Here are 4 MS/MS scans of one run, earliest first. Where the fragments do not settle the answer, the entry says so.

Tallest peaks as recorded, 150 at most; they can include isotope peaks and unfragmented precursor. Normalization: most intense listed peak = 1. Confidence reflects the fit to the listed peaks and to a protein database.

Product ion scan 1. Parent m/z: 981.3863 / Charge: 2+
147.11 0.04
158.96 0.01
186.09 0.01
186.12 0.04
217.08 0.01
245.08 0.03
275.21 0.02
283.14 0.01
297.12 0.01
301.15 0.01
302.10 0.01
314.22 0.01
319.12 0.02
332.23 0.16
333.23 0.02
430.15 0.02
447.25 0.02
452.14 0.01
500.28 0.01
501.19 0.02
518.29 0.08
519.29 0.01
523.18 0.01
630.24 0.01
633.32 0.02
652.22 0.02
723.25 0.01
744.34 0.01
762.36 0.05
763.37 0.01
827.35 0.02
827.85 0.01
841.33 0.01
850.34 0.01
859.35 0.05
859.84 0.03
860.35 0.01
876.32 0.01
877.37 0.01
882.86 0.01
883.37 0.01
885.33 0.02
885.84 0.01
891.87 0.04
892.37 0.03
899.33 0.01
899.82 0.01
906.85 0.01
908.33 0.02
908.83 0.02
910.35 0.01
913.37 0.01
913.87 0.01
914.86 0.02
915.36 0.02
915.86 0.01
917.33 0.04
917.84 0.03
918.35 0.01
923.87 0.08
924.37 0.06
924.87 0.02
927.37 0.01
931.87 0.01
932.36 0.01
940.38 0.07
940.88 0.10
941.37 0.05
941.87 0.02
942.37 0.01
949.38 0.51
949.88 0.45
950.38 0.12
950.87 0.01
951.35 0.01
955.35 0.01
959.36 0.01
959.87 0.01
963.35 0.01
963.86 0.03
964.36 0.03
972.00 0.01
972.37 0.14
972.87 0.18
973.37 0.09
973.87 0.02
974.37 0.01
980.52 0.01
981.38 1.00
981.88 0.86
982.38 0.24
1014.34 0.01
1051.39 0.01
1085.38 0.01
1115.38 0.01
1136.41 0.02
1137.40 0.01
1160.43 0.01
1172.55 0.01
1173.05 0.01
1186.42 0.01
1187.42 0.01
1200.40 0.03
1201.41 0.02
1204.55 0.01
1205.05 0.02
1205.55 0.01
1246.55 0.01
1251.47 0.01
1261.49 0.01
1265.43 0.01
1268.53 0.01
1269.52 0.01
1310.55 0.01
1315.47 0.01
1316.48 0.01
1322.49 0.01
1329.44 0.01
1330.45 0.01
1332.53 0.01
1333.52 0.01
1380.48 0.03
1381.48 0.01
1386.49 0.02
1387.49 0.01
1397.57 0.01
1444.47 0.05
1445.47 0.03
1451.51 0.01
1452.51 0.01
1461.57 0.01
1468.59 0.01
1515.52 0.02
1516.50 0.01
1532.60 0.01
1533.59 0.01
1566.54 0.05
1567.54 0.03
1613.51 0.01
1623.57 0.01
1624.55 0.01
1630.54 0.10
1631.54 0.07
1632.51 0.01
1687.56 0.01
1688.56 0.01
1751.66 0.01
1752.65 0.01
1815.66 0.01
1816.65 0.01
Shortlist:
  DEGQAEATNM[Oxidation]DEDADGKK and a sodium ion in place of a proton (+21.982 Da), position not fixed by the fragments [fairly high, 90%]
Peak annotations: prec(2+) = 981.38, prec(2+) M+1 = 981.88, prec-64(2+) = 949.38, prec-64(2+) M+1 = 949.88, prec(2+) M+2 = 982.38, prec-18(2+) M+1 = 972.87, y3 = 332.23, prec-18(2+) = 972.37, prec-64(2+) M+2 = 950.38, b15 = 1630.54, prec-18(2+) M+2 = 973.37, y5 = 518.29, y17(2+) = 923.87, b15 M+1 = 1631.54, y17(2+) M+1 = 924.37, b13 = 1444.47, b15-64 = 1566.54, y16(2+) = 859.35, y7 = 762.36, y1 = 147.11, internal GK = 186.12, y17-64(2+) = 891.87, b11 = 1200.40, b15-64 M+1 = 1567.54, y17-64(2+) M+1 = 892.37, y16(2+) M+1 = 859.84, b2 = 245.08, b13-64 = 1380.48, b13 M+1 = 1445.47, b6 = 652.22, prec-18(2+) M+3 = 973.87, y17-18(2+) = 914.86, y16-64(2+) = 827.35, y3 M+1 = 333.23, b5 = 501.19, y6 = 633.32, b17(2+) = 908.33, b11 M+1 = 1201.41, b17(2+) M+1 = 908.83, b14 = 1515.52, y4 = 447.25, b11-64 = 1136.41, y17-18(2+) M+1 = 915.36, b4 = 430.15, y17(2+) M+2 = 924.87, y2 = 275.21, b13-64 M+1 = 1381.48, b16 = 1687.56, y16-64(2+) M+1 = 827.85, b12 = 1329.44, y5 M+1 = 519.29, b17 = 1815.66, y7 M+1 = 763.37, y14 = 1532.60, b17-18(2+) = 899.33, y16(2+) M+2 = 860.35, y7-18 = 744.34, y13 = 1461.57, b17-64 = 1751.66, b16 M+1 = 1688.56, y12 = 1310.55, b17-64 M+1 = 1752.65, b16-64 = 1623.57, internal GQ = 186.09, b3 = 302.10, b15-17 = 1613.51, y17-18(2+) M+2 = 915.86, b14-64 = 1451.51, a2 = 217.08, y13-64 = 1397.57, b12 M+1 = 1330.45, y5-18 = 500.28, b7 = 723.25, y16-18(2+) = 850.34, b14-64 M+1 = 1452.51, y12-64 = 1246.55, b10 = 1085.38

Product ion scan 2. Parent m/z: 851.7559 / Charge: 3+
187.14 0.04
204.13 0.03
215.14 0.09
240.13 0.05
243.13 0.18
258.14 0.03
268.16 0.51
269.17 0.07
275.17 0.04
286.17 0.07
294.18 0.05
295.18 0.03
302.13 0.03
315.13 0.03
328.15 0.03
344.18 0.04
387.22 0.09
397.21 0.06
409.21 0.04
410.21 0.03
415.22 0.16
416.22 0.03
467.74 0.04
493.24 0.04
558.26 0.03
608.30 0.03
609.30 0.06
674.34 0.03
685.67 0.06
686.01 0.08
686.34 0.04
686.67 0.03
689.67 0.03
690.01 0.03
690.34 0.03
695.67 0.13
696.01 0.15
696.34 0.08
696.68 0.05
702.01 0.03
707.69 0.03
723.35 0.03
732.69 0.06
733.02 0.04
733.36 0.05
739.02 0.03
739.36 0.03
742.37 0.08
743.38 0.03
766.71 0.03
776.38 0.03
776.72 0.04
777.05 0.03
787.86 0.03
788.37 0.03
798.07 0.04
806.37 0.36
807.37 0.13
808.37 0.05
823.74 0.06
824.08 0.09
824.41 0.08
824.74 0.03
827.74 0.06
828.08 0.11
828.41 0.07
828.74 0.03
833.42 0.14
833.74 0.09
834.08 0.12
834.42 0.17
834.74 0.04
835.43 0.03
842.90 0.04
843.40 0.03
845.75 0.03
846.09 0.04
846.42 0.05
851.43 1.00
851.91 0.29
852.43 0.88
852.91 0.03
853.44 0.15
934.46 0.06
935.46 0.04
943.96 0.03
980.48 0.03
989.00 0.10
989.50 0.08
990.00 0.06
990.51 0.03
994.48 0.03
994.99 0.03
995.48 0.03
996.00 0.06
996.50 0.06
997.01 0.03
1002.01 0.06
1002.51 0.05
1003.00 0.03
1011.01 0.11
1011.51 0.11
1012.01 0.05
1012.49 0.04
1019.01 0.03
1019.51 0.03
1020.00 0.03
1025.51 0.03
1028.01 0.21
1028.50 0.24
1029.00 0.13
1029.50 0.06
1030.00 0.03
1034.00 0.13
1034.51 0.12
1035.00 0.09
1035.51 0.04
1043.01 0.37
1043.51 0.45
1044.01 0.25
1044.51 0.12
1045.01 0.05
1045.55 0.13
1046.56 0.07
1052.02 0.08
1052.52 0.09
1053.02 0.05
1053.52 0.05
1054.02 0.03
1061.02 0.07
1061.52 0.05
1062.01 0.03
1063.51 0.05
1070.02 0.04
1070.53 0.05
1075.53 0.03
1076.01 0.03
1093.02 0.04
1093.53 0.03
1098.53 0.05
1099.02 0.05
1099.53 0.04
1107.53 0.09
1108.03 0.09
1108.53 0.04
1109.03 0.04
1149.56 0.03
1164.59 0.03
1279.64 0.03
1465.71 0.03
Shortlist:
  ATIEPTANK[Hex]TTSLEKPSEAM[Oxidation]AGK [medium, 80%]
  something unlisted [very low, 20%]
Peak annotations: b3-18 = 268.16, y8 = 806.37, b4 = 415.22, y8 M+1 = 807.37, y22(3+) = 828.08, a4 = 387.22, y8-64 = 742.37, b3 = 286.17, y22(3+) M+1 = 828.41, y19-18(2+) = 1061.02, b3-18 M+1 = 269.17, y9 = 934.46, b4-18 = 397.21, y19-18(2+) M+1 = 1061.52, y8 M+2 = 808.37, y10 = 1063.51, y19(2+) M+1 = 1070.53, prec-18(3+) M+2 = 846.42, prec-18(3+) M+1 = 846.09, y5 = 493.24, y19(2+) = 1070.02, y9 M+1 = 935.46, y9(2+) = 467.74, y3 = 275.17, y18-18(2+) = 1012.49, internal TIE = 344.18, y22(3+) M+2 = 828.74, y8-64 M+1 = 743.38, b4 M+1 = 416.22, internal EPT = 328.15, y14 = 1465.71, prec-18(3+) = 845.75, y19-18(2+) M+2 = 1062.01, y2 = 204.13, y3-17 = 258.14

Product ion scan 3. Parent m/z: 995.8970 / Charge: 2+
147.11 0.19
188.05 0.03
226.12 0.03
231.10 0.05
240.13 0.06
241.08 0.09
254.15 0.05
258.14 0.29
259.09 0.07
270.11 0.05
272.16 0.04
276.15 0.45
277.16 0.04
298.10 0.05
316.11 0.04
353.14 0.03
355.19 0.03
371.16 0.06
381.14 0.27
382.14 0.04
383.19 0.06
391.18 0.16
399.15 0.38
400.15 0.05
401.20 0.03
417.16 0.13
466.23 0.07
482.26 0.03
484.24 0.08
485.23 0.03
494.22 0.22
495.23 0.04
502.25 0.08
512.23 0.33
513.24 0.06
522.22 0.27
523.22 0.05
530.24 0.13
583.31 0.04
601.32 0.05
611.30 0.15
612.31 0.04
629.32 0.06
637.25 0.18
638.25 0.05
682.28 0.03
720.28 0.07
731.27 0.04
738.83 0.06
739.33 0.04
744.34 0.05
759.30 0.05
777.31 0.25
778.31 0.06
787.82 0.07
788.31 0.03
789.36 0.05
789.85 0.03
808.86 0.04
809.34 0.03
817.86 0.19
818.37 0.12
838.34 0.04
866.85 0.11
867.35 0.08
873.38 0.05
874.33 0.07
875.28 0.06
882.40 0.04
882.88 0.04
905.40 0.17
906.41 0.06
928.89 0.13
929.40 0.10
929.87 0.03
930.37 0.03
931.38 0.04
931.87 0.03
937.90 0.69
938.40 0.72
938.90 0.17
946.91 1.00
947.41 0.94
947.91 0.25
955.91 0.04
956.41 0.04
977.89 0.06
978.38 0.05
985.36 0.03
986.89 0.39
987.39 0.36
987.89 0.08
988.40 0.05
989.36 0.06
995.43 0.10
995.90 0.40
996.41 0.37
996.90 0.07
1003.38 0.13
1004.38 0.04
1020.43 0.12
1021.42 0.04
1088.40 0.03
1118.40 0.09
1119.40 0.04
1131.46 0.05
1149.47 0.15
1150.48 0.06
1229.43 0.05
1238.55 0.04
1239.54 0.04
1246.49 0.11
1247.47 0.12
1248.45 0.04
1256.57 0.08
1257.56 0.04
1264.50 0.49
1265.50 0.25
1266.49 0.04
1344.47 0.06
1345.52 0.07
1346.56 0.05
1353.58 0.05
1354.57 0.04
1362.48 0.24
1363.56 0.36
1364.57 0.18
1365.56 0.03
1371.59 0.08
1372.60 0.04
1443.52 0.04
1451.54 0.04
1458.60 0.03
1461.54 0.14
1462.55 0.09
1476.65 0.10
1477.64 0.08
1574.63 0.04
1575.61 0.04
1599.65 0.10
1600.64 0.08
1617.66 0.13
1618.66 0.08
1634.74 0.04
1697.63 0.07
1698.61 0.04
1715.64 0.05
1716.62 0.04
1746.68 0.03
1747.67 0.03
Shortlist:
  EEGTLVDEDKGT[Phospho]DMDEK [high, 98%]
Share of listed intensity explained: 70%
Peak annotations: prec-98(2+) = 946.91, prec-98(2+) M+1 = 947.41, y11-98 = 1264.50, y2 = 276.15, prec(2+) = 995.90, prec-18(2+) = 986.89, b4-18 = 399.15, y12-98 = 1363.56, prec-18(2+) M+1 = 987.39, b5-18 = 512.23, y2-18 = 258.14, y4 = 522.22, y7-98 = 777.31, prec-98(2+) M+2 = 947.91, y11-98 M+1 = 1265.50, y11 = 1362.48, y15-98(2+) = 817.86, y1 = 147.11, y12-98 M+1 = 1364.57, y5 = 637.25, y8-98 = 905.40, y3 = 391.18, y10-98 = 1149.47, b6-18 = 611.30, y12 = 1461.54, b4 = 417.16, b5 = 530.24, b15-98 = 1617.66, y8 = 1003.38, y15-98(2+) M+1 = 818.37, y9-98 = 1020.43, y15(2+) = 866.85, y13-98 = 1476.65, y9 = 1118.40, y12 M+1 = 1462.55, b2-18 = 241.08, a5 = 502.25, prec-18(2+) M+2 = 987.89, y15(2+) M+1 = 867.35, b13-98 = 1371.59, b12-98 = 1256.57, b15-98 M+1 = 1618.66, y13-98 M+1 = 1477.64, b2 = 259.09, y6-98 = 720.28, b15-18 = 1697.63, y13(2+) = 787.82, y7-98 M+1 = 778.31, b6 = 629.32, y10-98 M+1 = 1150.48, y8-98 M+1 = 906.41, b5-18 M+1 = 513.24, y13-98(2+) = 738.83, y7 = 875.28, y11-18 = 1344.47, y10-18 = 1229.43, a2 = 231.10, internal GTL-18 = 254.15, b8 = 873.38, y14-98(2+) = 789.36, b15 = 1715.64, b3-18 = 298.10, b7 = 744.34, y5 M+1 = 638.25, y4 M+1 = 523.22, b4-18 M+1 = 400.15, a6 = 601.32, b13-18 = 1451.54, b13-98 M+1 = 1372.60, y16(2+) = 931.38, b15-17 = 1698.61, y14(2+) = 838.34, b3 = 316.11, b12-98 M+1 = 1257.56, internal GTL = 272.16, b6-18 M+1 = 612.31, y13-98(2+) M+1 = 739.33, y9 M+1 = 1119.40, y8 M+1 = 1004.38, y13 = 1574.63, y12-18 = 1443.52, y12(2+) = 731.27, y2 M+1 = 277.16, b16-98 = 1746.68, y13(2+) M+1 = 788.31, y12-98 M+2 = 1365.56, internal EGTL = 401.20, y8-18 = 985.36, b16-98 M+1 = 1747.67

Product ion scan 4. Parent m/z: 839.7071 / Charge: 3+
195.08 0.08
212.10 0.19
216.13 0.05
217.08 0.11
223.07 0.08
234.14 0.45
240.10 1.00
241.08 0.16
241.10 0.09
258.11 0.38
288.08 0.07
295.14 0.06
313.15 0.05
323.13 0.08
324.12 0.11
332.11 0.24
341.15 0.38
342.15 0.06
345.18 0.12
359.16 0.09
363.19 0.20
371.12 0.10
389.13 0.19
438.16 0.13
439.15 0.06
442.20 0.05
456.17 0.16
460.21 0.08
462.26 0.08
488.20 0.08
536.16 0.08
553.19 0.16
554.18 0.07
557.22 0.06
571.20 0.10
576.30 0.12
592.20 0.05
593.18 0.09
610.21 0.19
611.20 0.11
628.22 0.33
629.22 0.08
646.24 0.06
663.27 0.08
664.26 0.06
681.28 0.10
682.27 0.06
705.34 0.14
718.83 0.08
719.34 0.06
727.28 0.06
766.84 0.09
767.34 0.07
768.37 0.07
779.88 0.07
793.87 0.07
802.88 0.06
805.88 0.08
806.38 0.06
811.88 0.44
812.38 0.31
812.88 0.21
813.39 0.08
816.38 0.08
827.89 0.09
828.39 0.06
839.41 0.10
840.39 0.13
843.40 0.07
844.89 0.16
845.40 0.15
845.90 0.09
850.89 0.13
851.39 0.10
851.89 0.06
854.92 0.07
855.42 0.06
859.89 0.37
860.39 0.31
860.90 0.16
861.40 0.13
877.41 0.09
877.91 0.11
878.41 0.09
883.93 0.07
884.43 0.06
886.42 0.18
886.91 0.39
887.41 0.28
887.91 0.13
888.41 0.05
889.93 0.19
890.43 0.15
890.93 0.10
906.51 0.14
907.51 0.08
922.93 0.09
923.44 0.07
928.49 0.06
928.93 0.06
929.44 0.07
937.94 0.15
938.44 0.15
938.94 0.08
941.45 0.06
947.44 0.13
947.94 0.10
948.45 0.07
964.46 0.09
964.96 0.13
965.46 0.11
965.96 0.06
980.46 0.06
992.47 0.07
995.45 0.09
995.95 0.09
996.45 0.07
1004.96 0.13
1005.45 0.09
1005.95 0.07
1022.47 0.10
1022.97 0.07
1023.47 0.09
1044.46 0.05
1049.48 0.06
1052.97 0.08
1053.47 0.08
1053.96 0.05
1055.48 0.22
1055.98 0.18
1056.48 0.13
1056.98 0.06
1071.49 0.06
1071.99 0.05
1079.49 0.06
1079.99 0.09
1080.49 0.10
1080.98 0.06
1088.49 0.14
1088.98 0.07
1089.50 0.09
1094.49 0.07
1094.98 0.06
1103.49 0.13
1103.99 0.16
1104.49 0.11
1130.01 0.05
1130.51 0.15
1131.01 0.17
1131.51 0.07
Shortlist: not identified

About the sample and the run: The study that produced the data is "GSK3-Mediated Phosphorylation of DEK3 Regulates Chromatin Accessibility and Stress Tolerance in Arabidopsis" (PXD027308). Source species: Arabidopsis thaliana. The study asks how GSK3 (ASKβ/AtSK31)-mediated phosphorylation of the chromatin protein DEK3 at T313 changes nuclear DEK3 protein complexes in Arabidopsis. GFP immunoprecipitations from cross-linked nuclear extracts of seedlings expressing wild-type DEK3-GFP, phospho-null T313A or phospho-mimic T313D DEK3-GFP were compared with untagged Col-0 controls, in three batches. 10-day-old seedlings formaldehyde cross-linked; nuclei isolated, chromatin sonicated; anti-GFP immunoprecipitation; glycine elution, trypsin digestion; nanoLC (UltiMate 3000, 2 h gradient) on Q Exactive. Recorded for this sample: material: seedling nuclei; time: 10 days old; genotype: DEK3 T313D-GFP (phospho-mimic); treatment: GFP immunoprecipitation; extract: anti-GFP pull-down of cross-linked nuclear extract. For digestion, trypsin was used. Fragmentation: HCD; instrument: Q Exactive.